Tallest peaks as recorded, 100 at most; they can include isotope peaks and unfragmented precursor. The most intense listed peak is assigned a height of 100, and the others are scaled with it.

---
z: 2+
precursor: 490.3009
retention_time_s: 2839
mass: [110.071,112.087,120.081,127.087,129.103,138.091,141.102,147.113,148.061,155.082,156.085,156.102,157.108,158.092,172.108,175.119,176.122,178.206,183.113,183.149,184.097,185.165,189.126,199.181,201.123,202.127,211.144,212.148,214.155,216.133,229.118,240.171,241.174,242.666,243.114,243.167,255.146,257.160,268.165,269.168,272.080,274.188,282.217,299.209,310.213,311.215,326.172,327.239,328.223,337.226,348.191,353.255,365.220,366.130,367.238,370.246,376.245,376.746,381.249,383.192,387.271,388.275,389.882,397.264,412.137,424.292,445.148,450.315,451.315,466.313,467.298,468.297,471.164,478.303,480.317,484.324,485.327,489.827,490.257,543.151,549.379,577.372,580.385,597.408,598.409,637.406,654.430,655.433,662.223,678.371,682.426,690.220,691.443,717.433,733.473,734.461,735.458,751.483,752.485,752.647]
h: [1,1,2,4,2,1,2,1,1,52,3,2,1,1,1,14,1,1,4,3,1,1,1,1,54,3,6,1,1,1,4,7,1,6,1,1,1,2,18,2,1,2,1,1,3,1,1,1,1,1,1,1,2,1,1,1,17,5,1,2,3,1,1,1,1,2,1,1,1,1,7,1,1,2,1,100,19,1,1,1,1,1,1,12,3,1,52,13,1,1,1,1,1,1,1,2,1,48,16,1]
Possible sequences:
- DLPGLPLVR | 0.99
Monoisotopic mass: 978.5862 Da
Intensity explained: 91%
Observed mass: 978.587 Da
Assignments: 112.09 (R-NH3 immonium), 127.09 (int PG-CO), 155.08 (int PG), 156.09 (int PG isotope), 157.11 (y_1-H2O), 158.09 (y_1-NH3), 175.12 (y_1), 176.12 (y_1 isotope), 183.15 (int LP-CO), 201.12 (a_2), 202.13 (a_2 isotope), 211.14 (int LP), 212.15 (int LP isotope), 229.12 (b_2), 242.67 (y_4^2+), 243.17 (y_4^2+ isotope), 257.16 (y_2-NH3), 268.17 (int LPG), 269.17 (int LPG isotope), 274.19 (y_2), 299.21 (y_5^2+), 310.21 (int PLV), 311.22 (int PLV isotope), 326.17 (b_3), 365.22 (int PGLP), 370.25 (y_3-NH3), 376.25 (y_7^2+), 376.75 (y_7^2+ isotope), 381.25 (int LPGL), 383.19 (b_4), 387.27 (y_3), 388.28 (y_3 isotope), 466.31 (y_4-H2O), 467.30 (y_4-NH3), 468.30 (y_4-NH3 isotope), 478.30 (int PGLPL), 484.32 (y_4), 485.33 (y_4 isotope), 577.37 (int PGLPLV), 580.39 (y_5-NH3), 597.41 (y_5), 598.41 (y_5 isotope), 637.41 (y_6-NH3), 654.43 (y_6), 655.43 (y_6 isotope), 734.46 (y_7-NH3), 735.46 (y_7-NH3 isotope), 751.48 (y_7), 752.49 (y_7 isotope)

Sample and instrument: Fragmentation type: HCD. Sample: chemically synthesised peptides.